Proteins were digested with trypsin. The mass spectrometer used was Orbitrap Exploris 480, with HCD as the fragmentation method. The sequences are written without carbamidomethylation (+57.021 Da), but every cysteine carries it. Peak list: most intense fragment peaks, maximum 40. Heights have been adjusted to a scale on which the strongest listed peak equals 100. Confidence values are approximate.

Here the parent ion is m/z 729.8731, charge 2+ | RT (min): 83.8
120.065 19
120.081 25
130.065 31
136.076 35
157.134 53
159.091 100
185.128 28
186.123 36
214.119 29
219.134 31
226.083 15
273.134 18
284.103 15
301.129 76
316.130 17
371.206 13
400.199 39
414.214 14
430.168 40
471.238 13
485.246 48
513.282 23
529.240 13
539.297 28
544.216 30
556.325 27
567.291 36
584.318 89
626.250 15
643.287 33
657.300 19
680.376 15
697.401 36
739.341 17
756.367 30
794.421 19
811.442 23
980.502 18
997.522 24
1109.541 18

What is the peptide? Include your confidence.
AIWNVINWENVT (very strong, 99%)

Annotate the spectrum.
- y1, 120.065
- y2, 219.134
- b2, 185.128
- b3, 371.206
- b4, 485.246
- b5, 584.318
- b6, 697.401
- b7, 811.442
- b8, 997.522
- b5-NH3, 567.291
- b6-NH3, 680.376
- b7-NH3, 794.421
- b8-NH3, 980.502
- b9-NH3, 1109.541
- a2, 157.134
- a5, 556.325
- NV-CO internal, 186.123
- NV internal, 214.119
- WN-CO internal, 273.134
- WN internal, 301.129
- WE internal, 316.130
- WNV internal, 400.199
- IWN internal, 414.214
- NWE internal, 430.168
- IWNV internal, 513.282
- WENV internal, 529.240
- NWEN internal, 544.216
- W immonium, 159.091